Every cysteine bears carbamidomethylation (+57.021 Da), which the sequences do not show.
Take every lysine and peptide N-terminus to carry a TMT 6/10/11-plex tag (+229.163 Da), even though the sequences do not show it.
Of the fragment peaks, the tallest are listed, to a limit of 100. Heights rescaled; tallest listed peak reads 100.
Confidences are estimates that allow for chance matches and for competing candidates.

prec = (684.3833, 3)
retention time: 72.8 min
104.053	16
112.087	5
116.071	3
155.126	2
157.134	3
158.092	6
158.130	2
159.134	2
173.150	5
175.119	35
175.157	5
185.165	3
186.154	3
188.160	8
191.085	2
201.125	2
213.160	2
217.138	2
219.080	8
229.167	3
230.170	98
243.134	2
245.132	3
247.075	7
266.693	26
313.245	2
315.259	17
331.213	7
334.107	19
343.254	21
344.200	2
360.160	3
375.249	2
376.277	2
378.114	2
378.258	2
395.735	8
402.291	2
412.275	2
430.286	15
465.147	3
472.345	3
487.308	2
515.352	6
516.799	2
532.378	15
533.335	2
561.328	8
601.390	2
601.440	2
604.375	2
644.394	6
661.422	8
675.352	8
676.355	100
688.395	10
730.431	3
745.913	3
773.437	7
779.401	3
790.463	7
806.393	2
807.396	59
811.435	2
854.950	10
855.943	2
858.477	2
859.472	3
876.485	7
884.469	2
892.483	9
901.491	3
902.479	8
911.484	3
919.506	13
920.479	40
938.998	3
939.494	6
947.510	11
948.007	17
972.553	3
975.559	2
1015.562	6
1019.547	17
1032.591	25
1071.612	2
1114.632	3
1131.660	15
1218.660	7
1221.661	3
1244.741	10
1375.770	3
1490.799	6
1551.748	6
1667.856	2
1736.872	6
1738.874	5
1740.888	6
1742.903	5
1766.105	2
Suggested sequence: LSMDMLVLEEEKR, 0.99
Modifications: only the fixed ones
Molecular formula: C83[13C]8H157N19[15N]2O27S2
Monoisotopic mass: 2050.1208 Da
Intensity explained: 79%
Bond coverage: 12 of 12
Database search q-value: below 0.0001
Protein's organism: Mus musculus
Annotated peaks: imm(M) at 104.053, imm(R-NH3) at 112.087, y1-NH3 at 158.092, y1 at 175.119, int LV-CO at 185.165, int SM-CO at 191.085, int LV at 213.160, int ML-CO at 217.138, int SM at 219.080, cleaved tag at 230.170, int LE at 243.134, int ML at 245.132, int MD at 247.075, y2++ at 266.693, a1 at 315.259, y3++ at 331.213, int SMD at 334.107, b1 at 343.254, int MLV at 344.200, int DML at 360.160, int MDM at 378.114, y4++ at 395.735, a2 at 402.291, b2-H2O at 412.275, b2 at 430.286, int SMDM at 465.147, int EK at 487.308, y2-NH3 at 515.352, y6++ at 516.799, y2 at 532.378, a3 at 533.335, b3 at 561.328, y3-NH3 at 644.394, y3 at 661.422, b4 at 676.355, y9++ at 688.395, y10++ at 745.913, y4-NH3 at 773.437, a5 at 779.401, y4 at 790.463, b5 at 807.396, y11++ at 811.435, y12++ at 854.950, a6 at 892.483, y5-H2O at 901.491, y5 at 919.506, b6 at 920.479, y6-NH3 at 1015.562, b7 at 1019.547, y6 at 1032.591, b8-H2O at 1114.632, y7 at 1131.660, y8 at 1244.741, y10 at 1490.799

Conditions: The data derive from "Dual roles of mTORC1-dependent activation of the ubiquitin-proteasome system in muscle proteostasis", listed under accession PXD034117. Origin (species): Mus musculus. The proteins had been digested by trypsin. Instrument: Q Exactive HF.